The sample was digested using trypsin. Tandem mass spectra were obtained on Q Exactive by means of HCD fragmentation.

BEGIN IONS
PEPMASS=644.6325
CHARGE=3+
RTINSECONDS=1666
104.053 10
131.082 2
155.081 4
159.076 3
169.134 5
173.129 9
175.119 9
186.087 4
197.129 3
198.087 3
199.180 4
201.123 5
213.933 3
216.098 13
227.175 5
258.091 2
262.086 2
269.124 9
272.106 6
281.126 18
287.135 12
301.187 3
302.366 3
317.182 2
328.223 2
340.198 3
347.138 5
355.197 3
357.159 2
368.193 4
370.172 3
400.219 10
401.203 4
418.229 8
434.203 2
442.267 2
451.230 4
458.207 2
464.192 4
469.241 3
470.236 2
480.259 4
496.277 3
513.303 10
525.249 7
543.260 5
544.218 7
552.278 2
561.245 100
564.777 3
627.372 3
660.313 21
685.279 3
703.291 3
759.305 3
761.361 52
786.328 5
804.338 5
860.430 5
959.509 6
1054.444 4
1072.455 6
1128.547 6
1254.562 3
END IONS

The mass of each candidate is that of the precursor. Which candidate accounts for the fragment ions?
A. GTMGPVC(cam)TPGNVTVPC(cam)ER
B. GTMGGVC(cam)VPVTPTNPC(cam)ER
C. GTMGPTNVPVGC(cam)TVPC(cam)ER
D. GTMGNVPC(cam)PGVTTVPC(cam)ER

A, sequence GTMGPVC(cam)TPGNVTVPC(cam)ER. Match counts for b and y ions: 15 for A, 6 for B, 8 for C and 8 for D.

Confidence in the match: 99%
Assignments: 561.25: y4 | 761.36: y6 | 660.31: y5 | 281.13: y4++ | 287.14: y2-NH3 | 104.05: immonium M | 175.12: y1 | 269.12: int. PGN | 173.13: int. VT-CO | 544.22: y4-NH3 | 525.25: b6-H2O | 1072.46: b11 | 1128.55: y10 | 272.11: b3-H2O | 201.12: int. VT | 804.34: b8 | 347.14: b4 | 169.13: int. PV-CO | 786.33: b8-H2O | 860.43: y7 | 543.26: b6 | 368.19: int. PGNV | 464.19: y3 | 1054.44: b11-H2O | 155.08: int. GP | 159.08: b2 | 370.17: int. TPGN | 564.78: y10++ | 703.29: b7 | 469.24: int. PGNVT | 685.28: b7-H2O | 1254.56: b13-H2O | 197.13: int. PV | 458.21: int. PVC(cam)T | 357.16: int. PVC(cam) | 258.09: int. PC(cam) | 262.09: int. C(cam)T | 131.08: a2